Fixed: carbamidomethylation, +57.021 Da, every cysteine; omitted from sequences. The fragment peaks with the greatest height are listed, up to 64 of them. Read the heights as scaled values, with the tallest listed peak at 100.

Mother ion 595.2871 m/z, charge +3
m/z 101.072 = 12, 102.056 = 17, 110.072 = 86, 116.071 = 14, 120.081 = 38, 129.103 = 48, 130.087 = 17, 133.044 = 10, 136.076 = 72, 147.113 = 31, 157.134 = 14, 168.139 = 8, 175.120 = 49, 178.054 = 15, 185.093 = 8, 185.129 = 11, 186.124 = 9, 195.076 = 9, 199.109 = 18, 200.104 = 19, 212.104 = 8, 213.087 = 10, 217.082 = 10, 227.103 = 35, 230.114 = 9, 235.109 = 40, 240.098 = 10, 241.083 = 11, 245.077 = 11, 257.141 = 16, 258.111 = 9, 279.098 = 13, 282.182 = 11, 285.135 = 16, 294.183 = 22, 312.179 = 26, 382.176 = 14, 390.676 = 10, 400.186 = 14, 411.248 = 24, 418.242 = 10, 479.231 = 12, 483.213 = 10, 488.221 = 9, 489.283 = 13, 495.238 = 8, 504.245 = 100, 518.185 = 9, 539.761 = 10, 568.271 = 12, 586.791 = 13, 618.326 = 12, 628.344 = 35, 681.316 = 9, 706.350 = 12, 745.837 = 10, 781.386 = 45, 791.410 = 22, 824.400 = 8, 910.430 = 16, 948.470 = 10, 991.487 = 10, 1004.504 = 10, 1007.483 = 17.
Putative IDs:
- HFDKDHGGALGPEEFK [near certain, 99%]
Precursor mass error: +3.9 ppm; Backbone bonds with an ion: 8 of 15; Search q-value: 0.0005; Protein match: Alpha-actinin-4 (ACTN4, O43707); Organism: Homo sapiens; Precursor neutral mass: 1782.839 Da; Order not shown by the fragments: H1-F2, D3-H6, G7-A9, P12-E13
Identified fragments: 110.072 [immonium H], 129.103 [y_1-H2O], 120.081 [immonium F], 147.113 [y_1], 294.183 [y_2], 130.087 [y_1-NH3], 102.056 [immonium E], 285.135 [b_2], 257.141 [a_2], 568.271 [b_11++], 706.350 [y_6], 483.213 [b_9++], 539.761 [b_10++], 1004.504 [y_10], 745.837 [b_14++], 390.676 [b_6++], 681.316 [b_13++]

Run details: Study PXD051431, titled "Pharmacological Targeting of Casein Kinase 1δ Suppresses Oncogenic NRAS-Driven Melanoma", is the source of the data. Sample: Homo sapiens. The study asks how oncogenic NRAS Q61 mutants are stabilised in melanoma and identifies CK1δ and the deubiquitinase USP46 as regulators. Tandem affinity purification coupled to mass spectrometry was used to find interactors of FLAG-S-tagged NRAS Q61R and USP46, compared with an empty vector control, in melanoma cells. The sample: strain: SK-MEL-103; material: cells; treatment: bait: FLAG-S-NRAS Q61R; extract: tandem affinity purification (anti-FLAG then S-protein). Digest: trypsin. Fragmentation: HCD; instrument: Q Exactive.